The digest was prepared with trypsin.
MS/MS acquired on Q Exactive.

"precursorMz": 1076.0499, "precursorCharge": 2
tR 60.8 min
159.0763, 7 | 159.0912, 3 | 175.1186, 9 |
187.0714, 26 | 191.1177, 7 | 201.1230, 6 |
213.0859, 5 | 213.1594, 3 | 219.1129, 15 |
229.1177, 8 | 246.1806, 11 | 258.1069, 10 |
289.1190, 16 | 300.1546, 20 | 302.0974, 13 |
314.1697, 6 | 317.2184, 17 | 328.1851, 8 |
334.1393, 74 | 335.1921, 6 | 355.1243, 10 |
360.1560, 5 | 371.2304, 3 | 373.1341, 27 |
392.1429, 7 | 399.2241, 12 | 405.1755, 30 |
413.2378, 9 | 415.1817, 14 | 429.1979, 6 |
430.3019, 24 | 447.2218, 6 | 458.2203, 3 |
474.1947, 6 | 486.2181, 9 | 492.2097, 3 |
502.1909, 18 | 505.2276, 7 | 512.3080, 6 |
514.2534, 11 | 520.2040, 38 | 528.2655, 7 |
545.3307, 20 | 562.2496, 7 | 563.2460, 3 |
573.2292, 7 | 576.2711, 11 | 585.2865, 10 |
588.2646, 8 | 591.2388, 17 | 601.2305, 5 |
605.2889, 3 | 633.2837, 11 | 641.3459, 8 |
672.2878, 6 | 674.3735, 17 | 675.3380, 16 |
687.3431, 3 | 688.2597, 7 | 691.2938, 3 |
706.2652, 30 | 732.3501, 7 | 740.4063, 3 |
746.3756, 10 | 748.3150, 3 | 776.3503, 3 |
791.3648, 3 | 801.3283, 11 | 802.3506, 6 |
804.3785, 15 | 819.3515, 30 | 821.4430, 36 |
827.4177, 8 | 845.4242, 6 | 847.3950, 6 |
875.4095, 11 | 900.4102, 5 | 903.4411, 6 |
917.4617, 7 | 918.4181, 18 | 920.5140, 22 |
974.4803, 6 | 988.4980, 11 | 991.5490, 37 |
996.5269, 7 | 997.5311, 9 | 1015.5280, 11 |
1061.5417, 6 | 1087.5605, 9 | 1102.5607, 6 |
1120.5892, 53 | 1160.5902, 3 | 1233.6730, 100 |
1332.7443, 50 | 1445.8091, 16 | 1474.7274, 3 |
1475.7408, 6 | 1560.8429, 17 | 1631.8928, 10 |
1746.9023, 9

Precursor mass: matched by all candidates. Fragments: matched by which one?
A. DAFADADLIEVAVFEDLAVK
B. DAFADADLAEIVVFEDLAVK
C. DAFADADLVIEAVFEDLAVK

DAFADADLVIEAVFEDLAVK, listed as C.

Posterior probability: 99%
What each peak is:
- a2+, 159.0763
- b2+, 187.0714
- internal AF-CO, 191.1177
- internal DL-CO, 201.1230
- internal LV, 213.1594
- internal AF, 219.1129
- internal DL, 229.1177
- y2+, 246.1806
- internal ADA, 258.1069
- internal ADL, 300.1546
- internal DAD, 302.0974
- internal IEA, 314.1697
- y3+, 317.2184
- internal DLV, 328.1851
- b3+, 334.1393
- internal ADAD, 373.1341
- internal FED, 392.1429
- internal ADLV, 399.2241
- b4+, 405.1755
- internal VIEA, 413.2378
- internal DADL, 415.1817
- internal EDLA, 429.1979
- y4+, 430.3019
- internal EAVF, 447.2218
- a5+, 492.2097
- b5-H2O+, 502.1909
- internal FEDL, 505.2276
- b5+, 520.2040
- y5+, 545.3307
- a6+, 563.2460
- b6-H2O+, 573.2292
- b6+, 591.2388
- y6+, 674.3735
- b7-H2O+, 688.2597
- b7+, 706.2652
- b8-H2O+, 801.3283
- b8+, 819.3515
- y7+, 821.4430
- b9-H2O+, 900.4102
- b9+, 918.4181
- y8+, 920.5140
- y9+, 991.5490
- y10-H2O+, 1102.5607
- y10+, 1120.5892
- y11+, 1233.6730
- y12+, 1332.7443
- y13+, 1445.8091
- y14+, 1560.8429
- y15+, 1631.8928
- y16+, 1746.9023